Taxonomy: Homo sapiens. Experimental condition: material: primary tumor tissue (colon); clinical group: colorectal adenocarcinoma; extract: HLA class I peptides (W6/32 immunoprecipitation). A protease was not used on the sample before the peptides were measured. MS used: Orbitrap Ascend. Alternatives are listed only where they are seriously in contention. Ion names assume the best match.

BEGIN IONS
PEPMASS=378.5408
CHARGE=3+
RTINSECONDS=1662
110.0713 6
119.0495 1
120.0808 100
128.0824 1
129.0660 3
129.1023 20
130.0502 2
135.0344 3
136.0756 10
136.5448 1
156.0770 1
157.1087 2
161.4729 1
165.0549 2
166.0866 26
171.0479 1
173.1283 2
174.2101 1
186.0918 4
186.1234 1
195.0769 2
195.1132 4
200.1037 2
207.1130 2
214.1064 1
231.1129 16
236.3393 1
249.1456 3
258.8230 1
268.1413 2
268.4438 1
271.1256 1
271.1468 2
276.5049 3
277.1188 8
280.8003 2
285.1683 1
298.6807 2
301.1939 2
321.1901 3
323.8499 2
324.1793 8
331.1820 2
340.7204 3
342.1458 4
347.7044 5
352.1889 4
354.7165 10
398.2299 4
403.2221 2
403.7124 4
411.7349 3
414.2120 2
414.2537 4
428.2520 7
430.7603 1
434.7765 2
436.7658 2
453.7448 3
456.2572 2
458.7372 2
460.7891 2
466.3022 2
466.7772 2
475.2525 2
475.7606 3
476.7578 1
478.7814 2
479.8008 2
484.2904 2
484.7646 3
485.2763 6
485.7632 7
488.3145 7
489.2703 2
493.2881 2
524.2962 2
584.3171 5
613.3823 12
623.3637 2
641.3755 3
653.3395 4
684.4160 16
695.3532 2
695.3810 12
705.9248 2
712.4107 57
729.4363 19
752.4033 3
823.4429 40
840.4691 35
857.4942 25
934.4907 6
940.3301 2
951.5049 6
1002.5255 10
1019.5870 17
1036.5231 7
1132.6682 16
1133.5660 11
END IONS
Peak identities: y1 +F (166.0866); b5 (641.3755); b5^2+ (321.1901); b6 +A (712.4107); b7 +Q (840.4691); b8^2+ +Q (484.7646); y2-NH3 (277.1188); b2-H2O^2+ (120.0808); b4-H2O (524.2962); b5-H2O (623.3637); b6-NH3 (695.3810); b6-H2O^2+ (347.7044); b7-NH3 (823.4429); b7-H2O^2+ (411.7349); b8-NH3 (951.5049); b8-H2O^2+ (475.7606); a5 (613.3823); a6 (684.4160); internal AQ (200.1037); internal QR (285.1683); internal QRE (414.2120); internal REVA (456.2572)
Interpretation: KQREVAQQF
Conf.: probable
Close rivals: n/a
Mods: none | Precursor error: +1.5 ppm | Share of listed intensity explained: 50% | Bonds covered: 4 of 8 | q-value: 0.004 | Species: Homo sapiens | Order not shown by the fragments: K1-V5